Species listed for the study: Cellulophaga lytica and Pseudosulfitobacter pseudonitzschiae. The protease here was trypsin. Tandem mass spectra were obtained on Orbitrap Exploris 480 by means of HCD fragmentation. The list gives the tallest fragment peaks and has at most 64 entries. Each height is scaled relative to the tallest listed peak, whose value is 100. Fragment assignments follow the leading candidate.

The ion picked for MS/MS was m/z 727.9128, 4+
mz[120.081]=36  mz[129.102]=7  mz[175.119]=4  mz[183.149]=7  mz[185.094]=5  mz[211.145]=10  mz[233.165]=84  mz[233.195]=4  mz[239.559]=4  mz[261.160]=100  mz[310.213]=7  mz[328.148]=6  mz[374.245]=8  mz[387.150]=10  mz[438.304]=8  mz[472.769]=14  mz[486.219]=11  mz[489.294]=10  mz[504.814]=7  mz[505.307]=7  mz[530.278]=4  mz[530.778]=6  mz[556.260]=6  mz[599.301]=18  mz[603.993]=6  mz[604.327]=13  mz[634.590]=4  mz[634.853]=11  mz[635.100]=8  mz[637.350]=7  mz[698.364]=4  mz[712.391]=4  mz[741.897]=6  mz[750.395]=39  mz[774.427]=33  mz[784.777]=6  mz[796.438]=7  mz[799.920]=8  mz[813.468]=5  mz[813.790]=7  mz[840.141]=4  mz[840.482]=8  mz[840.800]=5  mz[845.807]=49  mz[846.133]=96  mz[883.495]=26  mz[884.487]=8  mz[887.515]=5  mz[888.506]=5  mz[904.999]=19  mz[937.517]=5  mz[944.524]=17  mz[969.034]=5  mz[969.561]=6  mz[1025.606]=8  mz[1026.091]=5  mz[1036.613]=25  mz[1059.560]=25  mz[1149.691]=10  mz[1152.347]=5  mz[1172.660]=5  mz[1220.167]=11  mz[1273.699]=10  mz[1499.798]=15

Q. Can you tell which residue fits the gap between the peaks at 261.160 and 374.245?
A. The gap is 113.085, which matches leucine or isoleucine (L/I), residue mass 113.084.

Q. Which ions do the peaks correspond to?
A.
m/z 175.119: y_1
m/z 489.294: y_3
m/z 604.327: y_4
m/z 774.427: y_6
m/z 887.515: y_7
m/z 944.524: y_8
m/z 472.769: y_8(2+)
m/z 1059.560: y_9
m/z 530.278: y_9(2+)
m/z 1172.660: y_10
m/z 1273.699: y_11
m/z 637.350: y_11(2+)
m/z 1499.798: y_13
m/z 750.395: y_13(2+)
m/z 799.920: y_14(2+)
m/z 904.999: y_16(2+)
m/z 969.034: y_17(2+)
m/z 1025.606: y_18(2+)
m/z 845.807: y_23(3+)
m/z 883.495: y_24(3+)
m/z 261.160: b_2
m/z 374.245: b_3
m/z 741.897: y_13-NH3(2+)
m/z 233.165: a_2
m/z 183.149: int LP-CO
m/z 185.094: int PS
m/z 211.145: int LP
m/z 310.213: int PIV
m/z 328.148: int PET
m/z 387.150: int PSSD
m/z 486.219: int PSSDV
m/z 556.260: int PETLD
m/z 599.301: int PSSDVL
m/z 120.081: F immonium

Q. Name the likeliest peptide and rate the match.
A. FLLPSSDVLKPIVPETLDGLGLDWKR (high)

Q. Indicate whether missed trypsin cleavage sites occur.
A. Yes: after K25 (1 in all).